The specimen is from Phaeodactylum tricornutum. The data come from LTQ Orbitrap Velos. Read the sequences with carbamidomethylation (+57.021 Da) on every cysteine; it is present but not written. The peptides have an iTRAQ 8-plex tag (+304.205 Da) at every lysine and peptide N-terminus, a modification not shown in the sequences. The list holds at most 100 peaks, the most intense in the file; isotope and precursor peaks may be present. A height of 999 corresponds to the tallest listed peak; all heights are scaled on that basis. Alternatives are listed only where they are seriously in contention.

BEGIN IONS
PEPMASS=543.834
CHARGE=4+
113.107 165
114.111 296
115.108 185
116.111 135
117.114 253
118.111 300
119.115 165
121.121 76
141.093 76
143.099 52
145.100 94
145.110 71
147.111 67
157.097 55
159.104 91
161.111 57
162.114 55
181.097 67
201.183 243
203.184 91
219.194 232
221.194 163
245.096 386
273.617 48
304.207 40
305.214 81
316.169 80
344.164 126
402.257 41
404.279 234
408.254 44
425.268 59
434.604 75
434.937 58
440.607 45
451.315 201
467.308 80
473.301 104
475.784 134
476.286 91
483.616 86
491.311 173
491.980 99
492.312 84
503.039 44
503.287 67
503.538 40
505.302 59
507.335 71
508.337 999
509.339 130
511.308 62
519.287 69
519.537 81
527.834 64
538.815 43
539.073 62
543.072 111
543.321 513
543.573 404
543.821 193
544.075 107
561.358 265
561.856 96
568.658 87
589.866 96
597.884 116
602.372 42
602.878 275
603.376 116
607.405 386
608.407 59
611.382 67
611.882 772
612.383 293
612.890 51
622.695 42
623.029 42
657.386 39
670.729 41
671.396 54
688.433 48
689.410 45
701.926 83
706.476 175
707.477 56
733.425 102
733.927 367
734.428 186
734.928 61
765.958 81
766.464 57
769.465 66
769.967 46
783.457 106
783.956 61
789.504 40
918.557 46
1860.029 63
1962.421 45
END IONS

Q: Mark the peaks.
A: y1 +K = 451.315, y2 +G = 508.337, y3 +V = 607.405, y3 2+ = 304.207, y4 +V = 706.476, y6 2+ +PM(ox) = 475.784, b1 +V = 404.279, b2 +S = 491.311, b4 +PT = 689.410, b5 2+ +K = 561.358, b6 2+ +T = 611.882, b8 2+ +PM(ox) = 733.927, b9 2+ +V = 783.457, y5-CH4SO = 789.504, b2-H2O = 473.301, b4-H2O = 671.396, b6-H2O 2+ = 602.878, p-CH4SO 4+ = 527.834, int(VG) = 157.097, int(PM(ox)) = 245.096, int(PM(ox)V) = 344.164, whole tag = 305.214, reporter ion = 113.107, reporter ion = 114.111, reporter ion = 115.108, reporter ion = 116.111, reporter ion = 117.114, reporter ion = 118.111, reporter ion = 119.115, reporter ion = 121.121, y6 2+ M+1 = 476.286, b2 M+1 = 492.312, y2 M+1 = 509.339, b5 2+ M+1 = 561.856, b6-H2O 2+ M+1 = 603.376, y3 M+1 = 608.407, b6 2+ M+1 = 612.383, b6 2+ M+2 = 612.890, y4 M+1 = 707.477, b8 2+ M+1 = 734.428, b8 2+ M+2 = 734.928, b9 2+ M+1 = 783.956

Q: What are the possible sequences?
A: VSPTKTPM(ox)VVGK - 85%; or VSPTKTP(ox)MVVGK - 10%
The peaks do not settle the modification site.

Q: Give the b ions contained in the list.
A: b1, b2, b4, b5, b6, b8 and b9.

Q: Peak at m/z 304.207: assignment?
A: mz=304.207; ion=y3 2+; description=the last 3 residues (VGK), charge 2+

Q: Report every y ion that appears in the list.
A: y1, y2, y3, y4 and y6.